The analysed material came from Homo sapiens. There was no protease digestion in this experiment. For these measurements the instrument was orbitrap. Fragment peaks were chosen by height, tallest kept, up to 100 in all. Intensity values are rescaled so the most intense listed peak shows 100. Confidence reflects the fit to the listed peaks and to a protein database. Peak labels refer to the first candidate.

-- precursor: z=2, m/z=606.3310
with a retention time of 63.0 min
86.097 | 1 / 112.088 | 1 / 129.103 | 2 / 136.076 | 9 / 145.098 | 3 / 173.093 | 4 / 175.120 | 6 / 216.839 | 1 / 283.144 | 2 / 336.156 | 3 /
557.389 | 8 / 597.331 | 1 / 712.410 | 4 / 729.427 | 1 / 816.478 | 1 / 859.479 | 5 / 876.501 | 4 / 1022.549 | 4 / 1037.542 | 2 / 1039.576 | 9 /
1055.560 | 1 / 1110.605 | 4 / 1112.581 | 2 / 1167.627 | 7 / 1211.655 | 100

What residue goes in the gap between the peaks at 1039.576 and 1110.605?
That is a gap of 71.029, so it matches alanine (A) (residue mass 71.037).

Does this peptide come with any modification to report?
No.

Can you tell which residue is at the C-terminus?
Arginine (R).

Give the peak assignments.
m/z 175.120: y1
m/z 557.389: y4
m/z 729.427: y6
m/z 876.501: y7
m/z 1039.576: y8
m/z 1110.605: y9
m/z 173.093: b2
m/z 336.156: b3
m/z 1037.542: b9
m/z 712.410: y6-NH3
m/z 859.479: y7-NH3
m/z 1022.549: y8-NH3
m/z 145.098: a2
m/z 597.331: precursor-H2O^2+
m/z 1211.655: precursor
m/z 86.097: imm L/I
m/z 112.088: imm R-NH3
m/z 136.076: imm Y

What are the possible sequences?
TAYFGDLIRR
How sure: 0.99